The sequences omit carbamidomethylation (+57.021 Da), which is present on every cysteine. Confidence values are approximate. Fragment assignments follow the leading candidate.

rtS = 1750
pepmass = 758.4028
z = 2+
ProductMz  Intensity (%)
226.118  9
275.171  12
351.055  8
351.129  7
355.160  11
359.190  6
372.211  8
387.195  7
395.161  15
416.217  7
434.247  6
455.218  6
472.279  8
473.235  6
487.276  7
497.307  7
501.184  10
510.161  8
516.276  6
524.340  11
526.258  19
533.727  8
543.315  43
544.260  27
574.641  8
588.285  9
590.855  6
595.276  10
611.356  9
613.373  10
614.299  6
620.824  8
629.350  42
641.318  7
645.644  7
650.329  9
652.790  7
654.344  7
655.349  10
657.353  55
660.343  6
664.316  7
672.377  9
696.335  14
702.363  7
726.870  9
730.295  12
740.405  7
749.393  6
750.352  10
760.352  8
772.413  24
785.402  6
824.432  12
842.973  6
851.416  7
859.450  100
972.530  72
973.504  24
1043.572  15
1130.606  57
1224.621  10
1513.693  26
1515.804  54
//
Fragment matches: 543.315 y5 | 772.413 y7 | 859.450 y8 | 972.530 y9 | 1043.572 y10 | 1130.606 y11 | 473.235 b5 | 657.353 b7 | 973.504 b10 | 654.344 y6-NH3 | 620.824 y12-H2O 2+ | 455.218 b5-H2O | 526.258 b6-H2O | 749.393 p-H2O 2+ | 1515.804 p | 226.118 int. QP | 355.160 int. QPE | 359.190 int. SAIS
Best candidate: LSGQSAISTQPEAVK - 0.90
Mods: none | Molecular formula: C64H110N18O24 | Calculated monoisotopic mass: 1514.7940 Da | Explained intensity: 53% | Cleavages seen: 6 of 14 | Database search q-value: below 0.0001 | Species: Bos taurus | Observed mass: 1514.791 Da

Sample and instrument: Taxonomy: Bos taurus. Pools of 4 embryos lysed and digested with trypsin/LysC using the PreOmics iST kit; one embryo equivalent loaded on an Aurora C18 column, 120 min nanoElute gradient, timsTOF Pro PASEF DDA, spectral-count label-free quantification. Sample details: material: pool of 4 embryos; time: blastocyst. Enzyme used for proteolysis: trypsin. Tandem mass spectra were obtained on timsTOF.